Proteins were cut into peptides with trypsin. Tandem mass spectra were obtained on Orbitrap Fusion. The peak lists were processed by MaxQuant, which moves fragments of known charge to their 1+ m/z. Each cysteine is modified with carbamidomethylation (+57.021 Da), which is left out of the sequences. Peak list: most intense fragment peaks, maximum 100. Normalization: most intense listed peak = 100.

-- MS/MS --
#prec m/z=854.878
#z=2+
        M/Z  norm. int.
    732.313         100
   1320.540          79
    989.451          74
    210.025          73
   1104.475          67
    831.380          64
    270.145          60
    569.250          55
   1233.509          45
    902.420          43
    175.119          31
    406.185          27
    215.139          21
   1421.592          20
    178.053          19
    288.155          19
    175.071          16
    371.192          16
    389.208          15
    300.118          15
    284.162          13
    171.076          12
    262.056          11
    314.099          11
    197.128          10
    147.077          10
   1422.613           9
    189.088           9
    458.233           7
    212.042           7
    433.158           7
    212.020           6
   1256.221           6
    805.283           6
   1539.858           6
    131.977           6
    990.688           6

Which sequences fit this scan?
SSLTSEDSAVYYCAR (confident, 99%)

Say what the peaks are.
732.313 [y5]; 1320.540 [y11]; 989.451 [y8]; 1104.475 [y9]; 831.380 [y6]; 270.145 [b3-H2O]; 569.250 [y4]; 1233.509 [y10]; 902.420 [y7]; 175.119 [y1]; 406.185 [y3]; 215.139 [internal-LT]; 1421.592 [y12]; 288.155 [b3]; 175.071 [b2]; 371.192 [b4-H2O]; 389.208 [b4]; 171.076 [internal-TS-H2O]; 197.128 [internal-LT-H2O]; 147.077 [a2]; 189.088 [internal-TS]; 433.158 [internal-TSED]